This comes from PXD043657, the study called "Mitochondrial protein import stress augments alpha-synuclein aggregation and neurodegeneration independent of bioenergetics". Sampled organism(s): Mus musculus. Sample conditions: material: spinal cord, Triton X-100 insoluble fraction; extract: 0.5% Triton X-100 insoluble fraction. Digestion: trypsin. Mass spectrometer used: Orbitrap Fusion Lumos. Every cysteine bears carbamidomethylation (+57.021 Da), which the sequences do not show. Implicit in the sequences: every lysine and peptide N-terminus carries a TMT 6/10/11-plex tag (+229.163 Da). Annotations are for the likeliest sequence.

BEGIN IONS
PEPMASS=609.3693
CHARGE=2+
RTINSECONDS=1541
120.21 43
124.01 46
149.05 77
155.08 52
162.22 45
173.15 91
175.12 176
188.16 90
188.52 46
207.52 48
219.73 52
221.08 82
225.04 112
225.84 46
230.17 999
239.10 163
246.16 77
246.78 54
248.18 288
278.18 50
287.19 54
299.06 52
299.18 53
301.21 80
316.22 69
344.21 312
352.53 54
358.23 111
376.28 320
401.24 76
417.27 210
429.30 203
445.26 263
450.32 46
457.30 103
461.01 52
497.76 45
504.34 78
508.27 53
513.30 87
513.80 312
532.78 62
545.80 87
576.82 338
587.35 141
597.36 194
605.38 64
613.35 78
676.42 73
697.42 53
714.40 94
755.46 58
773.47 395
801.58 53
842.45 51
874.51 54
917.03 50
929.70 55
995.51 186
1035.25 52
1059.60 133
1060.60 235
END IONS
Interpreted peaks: 230.17 = cleaved tag; 773.47 = y5; 376.28 = y1; 344.21 = b1; 445.26 = b2; 417.27 = a2; 714.40 = b5; 504.34 = y2; 613.35 = b4; 676.42 = y4; 316.22 = a1; 605.38 = y3; 755.46 = y5-H2O; 874.51 = y6; 842.45 = b6
Putative IDs:
- NTPATQK: 99%
Modified residues: only the fixed ones
Molecular formula: C47[13C]8H94N12[15N]2O16
Error: +4.9 ppm
Protein: Zinc finger protein 800 (Znf800, Q0VEE6)
Residues: 440-446
Organism: Mus musculus